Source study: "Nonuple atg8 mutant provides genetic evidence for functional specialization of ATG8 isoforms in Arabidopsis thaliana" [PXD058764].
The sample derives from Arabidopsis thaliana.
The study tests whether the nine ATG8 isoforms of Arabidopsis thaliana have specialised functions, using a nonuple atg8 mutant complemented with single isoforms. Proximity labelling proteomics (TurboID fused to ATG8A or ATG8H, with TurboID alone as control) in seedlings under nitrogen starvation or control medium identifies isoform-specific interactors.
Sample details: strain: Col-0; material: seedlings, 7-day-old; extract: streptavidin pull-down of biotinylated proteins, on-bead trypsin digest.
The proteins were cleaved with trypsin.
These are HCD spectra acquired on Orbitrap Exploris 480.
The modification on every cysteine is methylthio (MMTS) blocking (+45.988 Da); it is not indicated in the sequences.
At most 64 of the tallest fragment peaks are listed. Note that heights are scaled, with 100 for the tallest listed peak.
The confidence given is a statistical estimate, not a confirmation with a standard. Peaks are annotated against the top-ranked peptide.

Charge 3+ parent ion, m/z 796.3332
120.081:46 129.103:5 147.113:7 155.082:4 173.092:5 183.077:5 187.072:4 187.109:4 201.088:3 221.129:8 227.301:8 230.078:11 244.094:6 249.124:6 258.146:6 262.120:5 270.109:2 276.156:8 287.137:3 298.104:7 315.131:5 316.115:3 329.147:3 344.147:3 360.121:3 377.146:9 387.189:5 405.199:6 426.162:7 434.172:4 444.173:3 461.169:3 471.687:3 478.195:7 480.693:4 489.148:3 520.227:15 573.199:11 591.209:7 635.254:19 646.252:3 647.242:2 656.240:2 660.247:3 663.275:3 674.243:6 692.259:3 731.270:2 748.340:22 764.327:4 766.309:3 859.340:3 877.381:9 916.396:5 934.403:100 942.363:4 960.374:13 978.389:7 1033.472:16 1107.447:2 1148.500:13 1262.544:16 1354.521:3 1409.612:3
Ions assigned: 147.113 -> y1, 276.156 -> y2, 405.199 -> y3, 520.227 -> y4, 635.254 -> y5, 748.340 -> y6, 877.381 -> y7, 934.403 -> y8, 1033.472 -> y9, 1148.500 -> y10, 1262.544 -> y11, 1409.612 -> y12, 201.088 -> b2, 316.115 -> b3, 444.173 -> b4, 591.209 -> b5, 692.259 -> b6, 978.389 -> b9, 1354.521 -> b12, 129.103 -> y1-H2O, 258.146 -> y2-H2O, 387.189 -> y3-H2O, 916.396 -> y8-H2O, 183.077 -> b2-H2O, 298.104 -> b3-H2O, 426.162 -> b4-H2O, 573.199 -> b5-H2O, 674.243 -> b6-H2O, 731.270 -> b7-H2O, 960.374 -> b9-H2O, 1107.447 -> b10-H2O, 173.092 -> a2, 187.072 -> internal AD, 221.129 -> internal TF-CO, 230.078 -> internal ND, 244.094 -> internal DQ, 249.124 -> internal TF, 262.120 -> internal FN, 287.137 -> internal TGQ, 315.131 -> internal ADQ, 329.147 -> internal NDV, 344.147 -> internal IDD, 377.146 -> internal FND, 434.172 -> internal QM[+15.9949]TG, 478.195 -> internal TFND, 489.148 -> internal DDEE, 120.081 -> F immonium
Best match: EADQM[+15.9949]TGQTFNDVGEIDDEEK, probability 0.99
Elemental formula: C96H147N25O44S; Monoisotopic mass: 2385.9754 Da; Precursor mass error: +1.0 ppm; Bonds covered: 17 of 20; Measured neutral mass: 2385.978 Da